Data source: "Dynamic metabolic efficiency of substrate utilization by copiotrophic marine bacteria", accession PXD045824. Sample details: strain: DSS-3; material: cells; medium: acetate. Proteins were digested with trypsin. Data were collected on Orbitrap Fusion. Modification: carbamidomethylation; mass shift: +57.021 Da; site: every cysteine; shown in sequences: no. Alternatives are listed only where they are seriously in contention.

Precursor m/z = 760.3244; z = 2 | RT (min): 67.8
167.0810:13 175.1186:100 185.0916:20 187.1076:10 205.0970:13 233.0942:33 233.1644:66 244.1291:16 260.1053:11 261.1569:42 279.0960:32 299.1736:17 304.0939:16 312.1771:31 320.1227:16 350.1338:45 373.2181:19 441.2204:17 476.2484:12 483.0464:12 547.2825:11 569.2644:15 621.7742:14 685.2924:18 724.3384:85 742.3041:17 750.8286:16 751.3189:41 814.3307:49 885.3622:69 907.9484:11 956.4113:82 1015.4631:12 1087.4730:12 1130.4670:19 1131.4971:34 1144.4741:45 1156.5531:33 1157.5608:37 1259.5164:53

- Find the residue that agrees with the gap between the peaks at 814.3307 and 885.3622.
  Delta = 71.0315; match: alanine (A) (residue mass 71.0371).

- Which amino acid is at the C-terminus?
  Arginine (R)

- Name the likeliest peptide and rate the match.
  LFDGMAAEEDEHR
Posterior probability: 0.99

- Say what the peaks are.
  y1	175.1186
a2	233.1644
GMA internal	260.1053
b2	261.1569
DGM internal	304.0939
y2	312.1771
FDG internal	320.1227
y3	441.2204
y5	685.2924
parent-H2O++	751.3189
y6	814.3307
y7	885.3622
y8	956.4113
y10	1144.4741
y11	1259.5164

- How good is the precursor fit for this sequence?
  A theoretical m/z of 760.3277 puts the error at -4.4 ppm.

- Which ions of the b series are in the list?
  b2.

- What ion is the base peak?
  The peak at m/z 175.1186 comes from y1, that is, the last residue (R), charge 1+.

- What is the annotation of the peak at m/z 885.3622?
  Assignment for m/z 885.3622: y7, i.e. the last 7 residues (AEEDEHR), charge 1+.